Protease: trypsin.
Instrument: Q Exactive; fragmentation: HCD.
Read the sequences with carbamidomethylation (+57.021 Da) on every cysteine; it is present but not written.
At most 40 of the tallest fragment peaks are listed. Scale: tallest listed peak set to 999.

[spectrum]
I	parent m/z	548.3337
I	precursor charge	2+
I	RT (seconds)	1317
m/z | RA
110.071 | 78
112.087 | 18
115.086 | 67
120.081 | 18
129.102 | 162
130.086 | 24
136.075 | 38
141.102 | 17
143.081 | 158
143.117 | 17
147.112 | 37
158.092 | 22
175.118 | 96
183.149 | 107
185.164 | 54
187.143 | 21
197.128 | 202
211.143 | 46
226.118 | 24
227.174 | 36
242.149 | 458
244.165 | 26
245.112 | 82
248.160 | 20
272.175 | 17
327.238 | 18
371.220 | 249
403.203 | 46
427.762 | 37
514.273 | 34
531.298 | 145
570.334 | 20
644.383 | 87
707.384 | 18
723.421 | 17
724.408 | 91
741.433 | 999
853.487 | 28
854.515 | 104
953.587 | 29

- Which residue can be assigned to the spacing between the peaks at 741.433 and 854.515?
  A residue mass of 113.084, that of leucine or isoleucine (L/I), matches the observed gap of 113.082.

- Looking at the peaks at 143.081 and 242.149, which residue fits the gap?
  Between the peaks lies a gap of 99.068, matching valine (V), for which the residue mass is 99.068.

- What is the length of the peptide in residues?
  10 residues long.

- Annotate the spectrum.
  175.118	y1
403.203	y3
531.298	y4
644.383	y5
741.433	y6
371.220	y6²⁺
854.515	y7
427.762	y7²⁺
953.587	y8
143.081	b2
242.149	b3
158.092	y1-NH3
514.273	y4-NH3
724.408	y6-NH3
115.086	a2
183.149	internal IP-CO
211.143	internal IP
112.087	imm R-NH3

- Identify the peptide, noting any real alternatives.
  * AAVIPIKNNR, probability 99%

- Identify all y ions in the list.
  y1, y3, y4, y5, y6, y7 and y8.